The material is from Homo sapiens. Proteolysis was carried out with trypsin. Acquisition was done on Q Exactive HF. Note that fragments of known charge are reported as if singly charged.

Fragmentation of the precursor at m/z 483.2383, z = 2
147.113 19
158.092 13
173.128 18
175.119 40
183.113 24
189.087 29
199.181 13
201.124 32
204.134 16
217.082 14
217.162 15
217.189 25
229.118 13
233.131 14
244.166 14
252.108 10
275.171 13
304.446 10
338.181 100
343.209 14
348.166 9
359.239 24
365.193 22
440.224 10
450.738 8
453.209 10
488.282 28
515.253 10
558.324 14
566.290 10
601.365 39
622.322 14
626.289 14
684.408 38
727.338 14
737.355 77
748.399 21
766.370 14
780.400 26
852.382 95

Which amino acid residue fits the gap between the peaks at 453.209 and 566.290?
The gap is 113.081, which matches leucine or isoleucine (L/I), residue mass 113.084.

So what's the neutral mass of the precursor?
The value is 964.462 Da, the product of (m/z − 1.00728) and 2.

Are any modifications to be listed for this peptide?
None to report.

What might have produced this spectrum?
IDGNLDYR
Probability correct: 99%

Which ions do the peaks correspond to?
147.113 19 ?
158.092 13 y1-NH3
173.128 18 ?
175.119 40 y1
183.113 24 ?
189.087 29 ?
199.181 13 ?
201.124 32 a2
204.134 16 ?
217.082 14 ?
217.162 15 ?
217.189 25 ?
229.118 13 b2
233.131 14 ?
244.166 14 ?
252.108 10 ?
275.171 13 ?
304.446 10 ?
338.181 100 y2
343.209 14 ?
348.166 9 ?
359.239 24 ?
365.193 22 ?
440.224 10 ?
450.738 8 ?
453.209 10 y3
488.282 28 ?
515.253 10 ?
558.324 14 ?
566.290 10 y4
601.365 39 ?
622.322 14 ?
626.289 14 ?
684.408 38 ?
727.338 14 ?
737.355 77 y6
748.399 21 ?
766.370 14 ?
780.400 26 ?
852.382 95 y7

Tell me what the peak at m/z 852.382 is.
m/z 852.382 is labelled y7, which refers to the last 7 residues (DGNLDYR), charge 1+.